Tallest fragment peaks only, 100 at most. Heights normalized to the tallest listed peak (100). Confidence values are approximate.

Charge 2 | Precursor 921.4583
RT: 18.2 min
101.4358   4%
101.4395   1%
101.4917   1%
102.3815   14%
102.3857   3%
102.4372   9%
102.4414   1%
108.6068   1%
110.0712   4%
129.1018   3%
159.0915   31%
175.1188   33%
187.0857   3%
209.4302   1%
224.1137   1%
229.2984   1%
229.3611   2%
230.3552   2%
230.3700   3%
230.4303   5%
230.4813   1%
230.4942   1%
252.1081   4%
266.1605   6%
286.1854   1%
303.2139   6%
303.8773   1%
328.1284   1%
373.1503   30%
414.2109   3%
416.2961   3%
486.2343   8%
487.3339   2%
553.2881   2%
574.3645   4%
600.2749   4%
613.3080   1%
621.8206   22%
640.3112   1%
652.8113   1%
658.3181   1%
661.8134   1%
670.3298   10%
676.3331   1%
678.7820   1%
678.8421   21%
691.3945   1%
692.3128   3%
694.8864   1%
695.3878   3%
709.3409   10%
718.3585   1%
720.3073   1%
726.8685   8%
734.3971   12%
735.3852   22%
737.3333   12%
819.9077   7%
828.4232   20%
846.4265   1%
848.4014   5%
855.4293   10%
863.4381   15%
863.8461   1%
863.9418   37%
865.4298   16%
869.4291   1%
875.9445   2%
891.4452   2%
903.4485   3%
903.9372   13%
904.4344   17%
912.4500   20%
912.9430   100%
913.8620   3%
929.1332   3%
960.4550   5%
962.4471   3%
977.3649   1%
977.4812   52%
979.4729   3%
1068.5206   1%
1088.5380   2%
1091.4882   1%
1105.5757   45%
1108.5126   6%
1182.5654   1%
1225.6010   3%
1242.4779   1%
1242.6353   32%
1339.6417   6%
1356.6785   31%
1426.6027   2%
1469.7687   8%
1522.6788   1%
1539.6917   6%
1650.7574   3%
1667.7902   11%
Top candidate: DAWLNHKNEC[+57.0215]SAIKR, 0.99
Modifications: carbamidomethylation on C10
Intensity explained: 84%
Bonds covered: 14 of 14
Source protein: Histone-lysine N-methyltransferase SMYD1 (SMYD1, Q8NB12)
Location: 81-95
Taxon: Homo sapiens
Residues whose order the peaks leave open: none
Explained peaks:
mz,ion
912.9430,precursor-NH3^2
977.4812,y8
1105.5757,y9
863.9418,y14^2
175.1188,y1
1242.6353,y10
1356.6785,y11
159.0915,Imm-W
373.1503,b3
735.3852,y12^2
621.8206,y10^2
678.8421,y11^2
912.4500,precursor-H2O^2
828.4232,y13^2
865.4298,b7
863.4381,y7
734.3971,y6
737.3333,b6
1667.7902,b14
670.3298,y11-NH3^2
709.3409,a6
855.4293,y14-NH3^2
1469.7687,y12
486.2343,b4
726.8685,y12-NH3^2
819.9077,y13-NH3^2
303.2139,y2
1339.6417,y11-NH3
1108.5126,b9
266.1605,internal HK
1539.6917,b13
848.4014,b7-NH3
960.4550,y8-NH3
574.3645,y5
110.0712,Imm-H
252.1081,internal NH
600.2749,b5
416.2961,y3
414.2109,internal WLN
1650.7574,b14-NH3
1225.6010,y10-NH3
979.4729,b8
962.4471,b8-NH3
487.3339,y4
1426.6027,b12
553.2881,y9^2
224.1137,internal NH-CO
1522.6788,b13-NH3
720.3073,b6-NH3
613.3080,y10-NH3^2
1091.4882,b9-NH3
286.1854,y2-NH3

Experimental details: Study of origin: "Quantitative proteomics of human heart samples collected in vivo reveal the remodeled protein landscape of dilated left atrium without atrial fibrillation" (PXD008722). The sample was obtained from Homo sapiens. Sample conditions: material: right atrium biopsy; clinical group: mitral valve regurgitation; fraction: 10. Cleavage enzyme: trypsin. Fragmentation: HCD; instrument: Q Exactive.